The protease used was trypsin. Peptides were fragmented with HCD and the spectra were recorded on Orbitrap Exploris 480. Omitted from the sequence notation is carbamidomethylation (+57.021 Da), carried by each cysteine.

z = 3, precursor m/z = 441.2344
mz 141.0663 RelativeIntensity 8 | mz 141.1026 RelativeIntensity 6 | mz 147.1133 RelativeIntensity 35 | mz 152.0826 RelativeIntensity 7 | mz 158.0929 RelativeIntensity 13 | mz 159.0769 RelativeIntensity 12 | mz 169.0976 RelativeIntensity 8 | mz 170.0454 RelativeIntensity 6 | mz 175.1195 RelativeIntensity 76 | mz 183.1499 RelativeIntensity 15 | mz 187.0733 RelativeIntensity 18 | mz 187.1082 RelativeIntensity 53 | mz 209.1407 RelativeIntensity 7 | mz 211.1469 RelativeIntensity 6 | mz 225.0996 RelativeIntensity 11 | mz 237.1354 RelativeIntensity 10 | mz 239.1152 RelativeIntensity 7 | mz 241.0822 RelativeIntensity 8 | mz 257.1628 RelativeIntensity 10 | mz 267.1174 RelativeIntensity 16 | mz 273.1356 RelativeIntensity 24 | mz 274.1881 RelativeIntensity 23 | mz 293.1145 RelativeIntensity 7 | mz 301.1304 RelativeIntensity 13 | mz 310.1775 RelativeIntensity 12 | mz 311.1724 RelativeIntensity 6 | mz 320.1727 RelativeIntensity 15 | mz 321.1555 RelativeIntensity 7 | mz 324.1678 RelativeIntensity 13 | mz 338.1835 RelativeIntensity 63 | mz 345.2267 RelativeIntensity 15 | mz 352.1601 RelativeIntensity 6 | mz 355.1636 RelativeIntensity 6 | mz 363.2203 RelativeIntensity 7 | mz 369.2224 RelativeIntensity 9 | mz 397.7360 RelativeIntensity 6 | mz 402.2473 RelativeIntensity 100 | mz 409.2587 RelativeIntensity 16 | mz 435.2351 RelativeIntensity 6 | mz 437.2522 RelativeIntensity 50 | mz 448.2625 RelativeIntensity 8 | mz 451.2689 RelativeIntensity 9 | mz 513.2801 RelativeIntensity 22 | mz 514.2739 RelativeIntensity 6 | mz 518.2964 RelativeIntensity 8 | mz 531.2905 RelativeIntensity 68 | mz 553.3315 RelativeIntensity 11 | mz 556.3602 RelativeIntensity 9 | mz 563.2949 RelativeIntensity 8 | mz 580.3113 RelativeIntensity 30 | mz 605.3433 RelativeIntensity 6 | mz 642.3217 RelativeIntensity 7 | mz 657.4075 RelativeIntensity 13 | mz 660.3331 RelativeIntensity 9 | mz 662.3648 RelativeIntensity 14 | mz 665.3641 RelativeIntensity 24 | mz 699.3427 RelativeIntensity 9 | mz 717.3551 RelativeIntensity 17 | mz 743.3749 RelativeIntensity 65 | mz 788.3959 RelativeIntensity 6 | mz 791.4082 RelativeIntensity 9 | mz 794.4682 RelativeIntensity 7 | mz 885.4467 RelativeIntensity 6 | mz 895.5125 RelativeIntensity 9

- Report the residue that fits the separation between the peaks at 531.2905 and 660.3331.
  The gap is 129.0426, which matches glutamate (E), residue mass 129.0426.

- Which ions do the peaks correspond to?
  141.1026 (internal PA-CO) | 158.0929 (y1-NH3) | 159.0769 (internal GE-CO) | 169.0976 (internal PA) | 175.1195 (y1) | 187.0733 (internal GE) | 209.1407 (internal HV-CO) | 225.0996 (internal SH) | 237.1354 (internal HV) | 257.1628 (y2-NH3) | 274.1881 (y2) | 320.1727 (b3-H2O) | 324.1678 (internal SHV) | 338.1835 (b3) | 345.2267 (y3) | 355.1636 (internal PAGE) | 402.2473 (y4) | 409.2587 (a4) | 435.2351 (prec-H2O 3+) | 437.2522 (b4) | 513.2801 (y5-H2O) | 531.2905 (y5) | 605.3433 (b6) | 642.3217 (y6-H2O) | 660.3331 (y6) | 662.3648 (b7) | 699.3427 (y7-H2O) | 717.3551 (y7) | 788.3959 (y8) | 791.4082 (b8) | 885.4467 (y9)

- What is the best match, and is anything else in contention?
  LSHVPAGEEGAVR
Est. probability: 99%
Also possible: -
Apparently also in the isolation window: DVPITHTGPVRK, charge 3, m/z 440.59; its peaks: 147.1133 (y1) | 556.3602 (y5) | 657.4075 (y6) | 794.4682 (y7) | 895.5125 (y8)